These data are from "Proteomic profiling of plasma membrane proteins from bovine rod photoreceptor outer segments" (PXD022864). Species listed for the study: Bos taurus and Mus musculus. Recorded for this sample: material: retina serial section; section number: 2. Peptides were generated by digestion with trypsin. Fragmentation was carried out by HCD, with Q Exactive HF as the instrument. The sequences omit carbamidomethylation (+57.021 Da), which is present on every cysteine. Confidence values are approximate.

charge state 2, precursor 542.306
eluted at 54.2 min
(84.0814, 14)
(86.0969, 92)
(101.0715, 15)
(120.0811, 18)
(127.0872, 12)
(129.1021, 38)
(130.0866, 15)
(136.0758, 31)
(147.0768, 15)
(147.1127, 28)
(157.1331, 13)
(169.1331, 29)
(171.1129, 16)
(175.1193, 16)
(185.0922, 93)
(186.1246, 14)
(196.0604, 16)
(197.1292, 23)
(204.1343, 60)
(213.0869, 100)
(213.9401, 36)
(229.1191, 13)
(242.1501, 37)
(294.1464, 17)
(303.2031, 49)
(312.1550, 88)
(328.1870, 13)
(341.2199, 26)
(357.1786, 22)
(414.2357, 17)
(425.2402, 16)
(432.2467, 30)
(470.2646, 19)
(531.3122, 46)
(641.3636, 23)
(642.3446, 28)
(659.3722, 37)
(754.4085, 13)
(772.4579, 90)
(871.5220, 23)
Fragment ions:
147.1127,y1 +K
204.1343,y2 +G
303.2031,y3 +V
432.2467,y4 +E
531.3122,y5 +V
659.3722,y6 +Q
772.4579,y7 +L
871.5220,y8 +V
213.0869,b2 +DP
312.1550,b3 +V
425.2402,b4 +L
129.1021,y1-H2O
130.0866,y1-NH3
186.1246,y2-H2O
414.2357,y4-H2O
641.3636,y6-H2O
642.3446,y6-NH3
294.1464,b3-H2O
185.0922,a2
169.1331,internal PV-CO
197.1292,internal PV
229.1191,internal VE
242.1501,internal LQ
328.1870,internal VEV
341.2199,internal VLQ
357.1786,internal QVE
470.2646,internal LQVE
84.0814,imm(K-NH3)
86.0969,imm(L/I)
101.0715,imm(Q)
Proposed sequence: DPVLQVEVGK (confident)
Modifications: none
Chemical formula: C48H82N12O16
Theoretical neutral mass: 1082.5972 Da
Share of listed intensity explained: 86%
Cleavages seen: 8 of 9
From protein: Protein PTHB1 (Bbs9, Q811G0)
Residues: 76-85
Species: Mus musculus
Stretches of unproven order: D1-P2